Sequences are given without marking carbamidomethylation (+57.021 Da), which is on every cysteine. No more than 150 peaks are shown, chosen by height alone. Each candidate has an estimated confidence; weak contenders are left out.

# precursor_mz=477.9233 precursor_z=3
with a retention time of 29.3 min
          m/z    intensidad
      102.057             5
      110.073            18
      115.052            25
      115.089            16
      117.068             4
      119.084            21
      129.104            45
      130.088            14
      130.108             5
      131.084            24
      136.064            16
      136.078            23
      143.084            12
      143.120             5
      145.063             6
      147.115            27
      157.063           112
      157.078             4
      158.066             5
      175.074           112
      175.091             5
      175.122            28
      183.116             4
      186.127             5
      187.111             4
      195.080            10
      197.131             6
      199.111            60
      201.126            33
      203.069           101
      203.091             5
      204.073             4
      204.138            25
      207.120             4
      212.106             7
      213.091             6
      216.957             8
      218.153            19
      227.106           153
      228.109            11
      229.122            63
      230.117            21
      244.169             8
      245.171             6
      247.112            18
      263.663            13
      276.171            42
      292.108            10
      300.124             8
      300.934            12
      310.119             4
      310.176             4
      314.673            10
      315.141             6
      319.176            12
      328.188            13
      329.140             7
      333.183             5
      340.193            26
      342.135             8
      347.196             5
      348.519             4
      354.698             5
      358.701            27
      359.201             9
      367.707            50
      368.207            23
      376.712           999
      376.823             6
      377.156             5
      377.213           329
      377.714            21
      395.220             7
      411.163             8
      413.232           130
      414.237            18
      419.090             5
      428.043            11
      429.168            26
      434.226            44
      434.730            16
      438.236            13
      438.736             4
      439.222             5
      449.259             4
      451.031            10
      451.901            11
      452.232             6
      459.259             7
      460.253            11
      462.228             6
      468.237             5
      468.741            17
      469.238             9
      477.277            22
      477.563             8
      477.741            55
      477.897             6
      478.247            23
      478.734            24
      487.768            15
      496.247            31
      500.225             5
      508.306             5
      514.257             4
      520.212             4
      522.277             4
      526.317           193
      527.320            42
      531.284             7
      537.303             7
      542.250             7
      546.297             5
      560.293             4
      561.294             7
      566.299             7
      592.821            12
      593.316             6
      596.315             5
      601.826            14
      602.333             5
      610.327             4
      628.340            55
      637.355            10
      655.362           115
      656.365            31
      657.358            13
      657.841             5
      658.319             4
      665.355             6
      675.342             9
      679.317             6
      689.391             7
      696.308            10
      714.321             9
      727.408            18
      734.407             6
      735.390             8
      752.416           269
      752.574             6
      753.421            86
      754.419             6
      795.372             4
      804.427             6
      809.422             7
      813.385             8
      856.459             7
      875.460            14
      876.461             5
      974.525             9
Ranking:
1. TQEVVADKVDEAK, probable, 90%
Mods: none
Elemental formula: C60H102N16O24
Error: +15.9 ppm
Intensity explained: 9%
Bonds covered: 11 of 12
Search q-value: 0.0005
Order not shown by the fragments: T1-Q2
Fragment annotation: E immonium (102.057), y1-H2O (129.104), y1-NH3 (130.088), y1-H2O M+1 (130.108), y1 (147.115), y2-NH3 (201.126), b2-H2O (212.106), b2-NH3 (213.091), y2 (218.153), b2 (230.117), b3-NH3 (342.135), y3 (347.196), y8++ (438.236), y8++ M+1 (438.736), y4 (462.228), y9++ (487.768), y10++ (537.303), y5 (561.294), y11-H2O++ (592.821), y11++ (601.826), y11++ M+1 (602.333), b6-H2O (610.327), b6 (628.340), y6 (689.391), y7 (804.427), y8 (875.460), y8 M+1 (876.461), y9 (974.525)

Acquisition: Sample details: material: bacterial cells; medium: meat simulation medium; time: exponential growth phase. Digested with trypsin. The measurements used Q Exactive HF-X as the mass spectrometer and HCD for fragmentation.